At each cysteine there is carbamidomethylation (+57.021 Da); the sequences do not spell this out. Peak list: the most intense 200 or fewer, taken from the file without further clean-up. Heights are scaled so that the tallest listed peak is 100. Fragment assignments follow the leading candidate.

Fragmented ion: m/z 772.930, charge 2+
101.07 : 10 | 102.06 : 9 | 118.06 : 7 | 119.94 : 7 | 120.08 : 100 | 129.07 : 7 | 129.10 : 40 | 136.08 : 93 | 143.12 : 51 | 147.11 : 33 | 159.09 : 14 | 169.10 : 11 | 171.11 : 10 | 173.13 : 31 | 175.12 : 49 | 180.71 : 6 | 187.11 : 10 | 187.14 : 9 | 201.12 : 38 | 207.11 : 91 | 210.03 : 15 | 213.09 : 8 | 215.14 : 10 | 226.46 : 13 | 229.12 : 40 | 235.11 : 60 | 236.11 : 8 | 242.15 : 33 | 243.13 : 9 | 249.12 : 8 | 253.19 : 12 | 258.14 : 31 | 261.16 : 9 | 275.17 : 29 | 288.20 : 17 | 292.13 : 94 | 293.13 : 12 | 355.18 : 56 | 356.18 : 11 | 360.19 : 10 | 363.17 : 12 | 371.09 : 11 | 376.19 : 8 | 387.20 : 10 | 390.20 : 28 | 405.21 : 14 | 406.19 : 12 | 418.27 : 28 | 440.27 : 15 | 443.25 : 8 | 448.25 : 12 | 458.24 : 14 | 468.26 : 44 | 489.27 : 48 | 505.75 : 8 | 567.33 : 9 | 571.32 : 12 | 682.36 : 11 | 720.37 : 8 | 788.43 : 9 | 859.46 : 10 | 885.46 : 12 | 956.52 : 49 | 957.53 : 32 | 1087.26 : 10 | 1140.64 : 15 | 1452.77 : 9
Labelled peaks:
y1 147.11
y2 275.17
y3 390.20
y4 489.27
y6 788.43
y7 859.46
y8 956.52
y10 1140.64
b2 235.11
b3 292.13
b4 405.21
y1-H2O 129.10
y2-NH3 258.14
b4-H2O 387.20
b5-H2O 458.24
b6-H2O 571.32
a2 207.11
internal-GI-CO 143.12
internal-PA 169.10
internal-GI 171.11
internal-GIA 242.15
internal-PAW 355.18
internal-LPAW 468.26
internal-PAWIV 567.33
internal-PAWIVD 682.36
imm Q 101.07
imm F 120.08
imm W 159.09
b2 13C 236.11
b3 13C 293.13
internal-PAW 13C 356.18
y8 13C 957.53
Match: SFGIALPAWIVDQK, 0.99
Formula: C74H113N17O19; Calculated monoisotopic mass: 1543.8399 Da; Protein's organism: Homo sapiens; Order not fixed by the main ion series: S1-F2, A5-L6, W9-I10

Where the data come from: Source organism: Homo sapiens. Experimental condition: material: ejaculated spermatozoa. The fragments were produced by HCD.